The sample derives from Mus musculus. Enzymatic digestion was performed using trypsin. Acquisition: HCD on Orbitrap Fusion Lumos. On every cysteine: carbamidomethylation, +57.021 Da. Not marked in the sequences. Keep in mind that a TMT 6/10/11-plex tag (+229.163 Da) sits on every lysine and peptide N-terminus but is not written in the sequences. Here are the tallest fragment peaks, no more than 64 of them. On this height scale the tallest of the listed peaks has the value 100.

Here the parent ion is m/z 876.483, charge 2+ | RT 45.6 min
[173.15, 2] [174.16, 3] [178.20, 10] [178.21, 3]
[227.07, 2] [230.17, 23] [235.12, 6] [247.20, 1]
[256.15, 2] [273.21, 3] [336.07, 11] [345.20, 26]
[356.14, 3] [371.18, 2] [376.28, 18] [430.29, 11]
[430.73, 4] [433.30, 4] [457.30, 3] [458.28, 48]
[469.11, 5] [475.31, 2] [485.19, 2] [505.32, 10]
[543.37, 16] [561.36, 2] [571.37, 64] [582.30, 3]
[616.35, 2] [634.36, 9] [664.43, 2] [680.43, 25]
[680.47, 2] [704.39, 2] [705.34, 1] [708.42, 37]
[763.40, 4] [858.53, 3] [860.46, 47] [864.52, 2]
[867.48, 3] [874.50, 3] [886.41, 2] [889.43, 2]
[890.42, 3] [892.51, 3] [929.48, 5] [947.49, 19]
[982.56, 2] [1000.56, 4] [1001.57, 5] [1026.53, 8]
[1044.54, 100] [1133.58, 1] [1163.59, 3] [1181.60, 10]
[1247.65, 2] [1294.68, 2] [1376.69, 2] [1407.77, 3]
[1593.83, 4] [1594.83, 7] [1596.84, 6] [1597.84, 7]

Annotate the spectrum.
{"tag ion": 230.17, "internal-HP": 235.12, "b1": 345.20, "internal-PEE": 356.14, "y1": 376.28, "a2": 430.29, "y5²⁺": 430.73, "b2": 458.28, "internal-PEEE": 485.19, "y2": 505.32, "a3": 543.37, "b3": 571.37, "y8-H2O²⁺": 582.30, "y3-H2O": 616.35, "y3": 634.36, "a4": 680.43, "y10²⁺": 704.39, "b4": 708.42, "y4": 763.40, "y5": 860.46, "a6": 864.52, "prec-H2O²⁺": 867.48, "b6-H2O": 874.50, "b6": 892.51, "y6-H2O": 929.48, "y6": 947.49, "y7-H2O": 1026.53, "y7": 1044.54, "y8-H2O": 1163.59, "y8": 1181.60, "b9": 1247.65, "y9": 1294.68, "b10": 1376.69, "y10": 1407.77}

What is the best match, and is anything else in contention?
DLLHPSPEEEK
Confidence: confident

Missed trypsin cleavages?
No.